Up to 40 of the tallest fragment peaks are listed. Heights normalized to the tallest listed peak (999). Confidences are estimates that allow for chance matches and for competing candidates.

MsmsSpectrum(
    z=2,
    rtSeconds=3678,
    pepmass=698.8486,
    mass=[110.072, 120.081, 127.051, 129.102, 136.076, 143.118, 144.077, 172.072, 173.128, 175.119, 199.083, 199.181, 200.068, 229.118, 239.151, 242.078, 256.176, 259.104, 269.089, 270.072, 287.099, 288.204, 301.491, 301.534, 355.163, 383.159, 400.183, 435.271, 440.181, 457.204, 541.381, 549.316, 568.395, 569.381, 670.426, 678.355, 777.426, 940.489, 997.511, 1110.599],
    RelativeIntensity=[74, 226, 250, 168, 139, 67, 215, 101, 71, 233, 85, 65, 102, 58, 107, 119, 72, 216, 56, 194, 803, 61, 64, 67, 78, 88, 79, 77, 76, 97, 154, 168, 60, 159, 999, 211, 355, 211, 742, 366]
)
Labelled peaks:
| m/z | ion |
|---|---|
| 175.119 | y1 +R |
| 288.204 | y2 +L |
| 435.271 | y3 +F |
| 549.316 | y4 +N |
| 678.355 | y5 +E |
| 777.426 | y6 +V |
| 940.489 | y7 +Y |
| 997.511 | y8 +G |
| 1110.599 | y9 +L |
| 172.072 | b1 +[+57.0215]-N |
| 287.099 | b2 +D |
| 400.183 | b3 +L |
| 457.204 | b4 +G |
| 269.089 | b2-H2O |
| 270.072 | b2-NH3 |
| 383.159 | b3-NH3 |
| 440.181 | b4-NH3 |
| 144.077 | a1 |
| 259.104 | a2 |
| 229.118 | DL internal |
| 120.081 | imm F |
| 136.076 | imm Y |
Sequences that fit: {"[+57.0215]-NDLGYVENFLR": "75%", "ND[+57.0215]LGYVENFLR": "5%"}
Measured neutral mass: 1395.683 Da

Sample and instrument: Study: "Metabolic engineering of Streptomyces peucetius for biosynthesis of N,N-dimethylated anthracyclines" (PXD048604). The sample under study is from Streptomyces peucetius subsp. caesius. Enzyme used for proteolysis: trypsin. The mass spectrometer used was Q Exactive HF, with HCD as the fragmentation method.